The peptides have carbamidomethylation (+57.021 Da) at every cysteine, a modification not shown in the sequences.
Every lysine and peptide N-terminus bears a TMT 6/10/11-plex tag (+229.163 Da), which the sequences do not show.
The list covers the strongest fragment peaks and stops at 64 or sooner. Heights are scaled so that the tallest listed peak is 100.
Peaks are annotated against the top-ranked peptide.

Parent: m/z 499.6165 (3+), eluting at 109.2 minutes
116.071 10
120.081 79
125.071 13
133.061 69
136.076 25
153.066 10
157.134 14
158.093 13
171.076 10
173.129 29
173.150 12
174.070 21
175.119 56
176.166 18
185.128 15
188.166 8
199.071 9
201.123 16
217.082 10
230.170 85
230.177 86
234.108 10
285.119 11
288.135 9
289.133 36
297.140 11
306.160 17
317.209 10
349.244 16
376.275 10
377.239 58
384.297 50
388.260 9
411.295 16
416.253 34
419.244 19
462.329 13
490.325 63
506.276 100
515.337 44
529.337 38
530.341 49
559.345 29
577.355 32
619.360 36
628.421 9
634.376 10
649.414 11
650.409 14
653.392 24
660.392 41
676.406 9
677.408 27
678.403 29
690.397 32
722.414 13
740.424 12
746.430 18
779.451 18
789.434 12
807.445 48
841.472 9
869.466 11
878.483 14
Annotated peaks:
- 175.119: y1
- 306.160: y2
- 419.244: y3
- 506.276: y4
- 619.360: y5
- 690.397: y6
- 377.239: b1
- 490.325: b2
- 577.355: b3
- 678.403: b4
- 807.445: b5
- 878.483: b6
- 158.093: y1-NH3
- 289.133: y2-NH3
- 559.345: b3-H2O
- 660.392: b4-H2O
- 789.434: b5-H2O
- 349.244: a1
- 462.329: a2
- 650.409: a4
- 779.451: a5
- 157.134: internal AI-CO
- 173.129: internal LS-CO
- 185.128: internal AI
- 201.123: internal LS
- 120.081: imm F
- 230.170: cleaved tag
Potential peptides:
1. FLSTEAISIMR (0.99)
Monoisotopic mass: 1495.8271 Da; Intensity explained: 55%; Bond coverage: 10 of 10; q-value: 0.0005; Source protein: Serine/threonine-protein kinase N2 (PKN2, Q16513); Residues: 879-889; Taxon: Homo sapiens; Measured neutral mass: 1495.828 Da

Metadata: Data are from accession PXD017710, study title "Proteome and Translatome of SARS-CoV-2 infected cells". The sample comes from Homo sapiens. Experimental condition: run type: fraction series; material: cells; fraction: 7. Protease: trypsin. These are HCD spectra acquired on Q Exactive HF.